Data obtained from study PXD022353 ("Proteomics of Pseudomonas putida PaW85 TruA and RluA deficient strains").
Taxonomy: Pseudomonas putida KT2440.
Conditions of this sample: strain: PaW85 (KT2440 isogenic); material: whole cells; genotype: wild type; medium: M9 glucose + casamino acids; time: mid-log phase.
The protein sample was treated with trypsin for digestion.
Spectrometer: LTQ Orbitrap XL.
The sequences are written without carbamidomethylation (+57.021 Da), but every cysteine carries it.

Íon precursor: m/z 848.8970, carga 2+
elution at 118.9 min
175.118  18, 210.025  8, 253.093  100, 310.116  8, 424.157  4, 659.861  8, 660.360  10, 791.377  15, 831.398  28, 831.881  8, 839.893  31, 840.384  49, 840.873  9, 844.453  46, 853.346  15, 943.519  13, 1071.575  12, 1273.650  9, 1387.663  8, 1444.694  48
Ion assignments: y1 175.118, b2 253.093, b3 310.116, b4 424.157, y15++ 791.377, prec-H2O++ 839.893, prec-NH3++ 840.384, y8 844.453, b8 853.346, y9 943.519, y10 1071.575, y12 1273.650, y13 1387.663, y14 1444.694
Leading candidate: DHGNSDQVGGLEEALR 99%
Molecular formula: C68H109N23O28 | Calculated monoisotopic mass: 1695.7812 Da | Error: -1.1 ppm | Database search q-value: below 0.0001 | Observed mass: 1695.779 Da